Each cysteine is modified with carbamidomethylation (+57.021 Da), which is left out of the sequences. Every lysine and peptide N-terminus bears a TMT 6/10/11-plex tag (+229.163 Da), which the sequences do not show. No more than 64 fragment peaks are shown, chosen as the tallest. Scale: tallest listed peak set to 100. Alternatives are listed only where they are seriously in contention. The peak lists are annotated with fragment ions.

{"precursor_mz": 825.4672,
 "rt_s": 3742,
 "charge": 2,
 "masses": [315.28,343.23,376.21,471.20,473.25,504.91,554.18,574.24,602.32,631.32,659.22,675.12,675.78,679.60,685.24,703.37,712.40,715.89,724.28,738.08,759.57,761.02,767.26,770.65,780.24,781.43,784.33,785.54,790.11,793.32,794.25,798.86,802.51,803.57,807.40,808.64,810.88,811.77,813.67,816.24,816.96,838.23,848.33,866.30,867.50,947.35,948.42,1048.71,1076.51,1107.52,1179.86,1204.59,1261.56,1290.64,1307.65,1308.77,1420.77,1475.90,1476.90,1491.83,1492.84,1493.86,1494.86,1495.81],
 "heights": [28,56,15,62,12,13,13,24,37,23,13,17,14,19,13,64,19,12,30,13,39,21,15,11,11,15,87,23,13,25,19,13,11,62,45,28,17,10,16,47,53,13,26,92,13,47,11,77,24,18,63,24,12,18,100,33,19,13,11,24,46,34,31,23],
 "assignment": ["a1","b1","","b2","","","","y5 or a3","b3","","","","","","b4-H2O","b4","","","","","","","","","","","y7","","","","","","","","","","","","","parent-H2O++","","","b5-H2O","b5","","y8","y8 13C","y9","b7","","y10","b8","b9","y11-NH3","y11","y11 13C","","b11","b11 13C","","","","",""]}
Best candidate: IQMTYPLQGLTR (very high, 99%)
Modified residues: only the fixed ones | Formula: C71[13C]4H125N18[15N]O20S | Theoretical neutral mass: 1648.9174 Da | Precursor mass error: +1.5 ppm | Backbone bonds with an ion: 9 of 11 | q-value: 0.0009 | Protein match: Cell adhesion molecule 1 (CADM1, Q9BY67) | Residues: 247-258 | Species: Homo sapiens | Measured neutral mass: 1648.920 Da | Residues whose order the peaks leave open: P6-L7, L10-T11

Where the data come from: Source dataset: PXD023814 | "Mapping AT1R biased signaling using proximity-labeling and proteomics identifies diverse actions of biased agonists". Organism of origin: Homo sapiens. Conditions of this sample: material: cells (streptavidin-enriched proximity-labeled proteins); genotype: doxycycline-inducible AT1R-APEX overexpression; extract: biotin-streptavidin enrichment; method: TMT multiplexed labeling, Orbitrap. Enzyme used for proteolysis: trypsin. Tandem mass spectra were obtained by CID. Fragment m/z values are accurate only to about 0.5.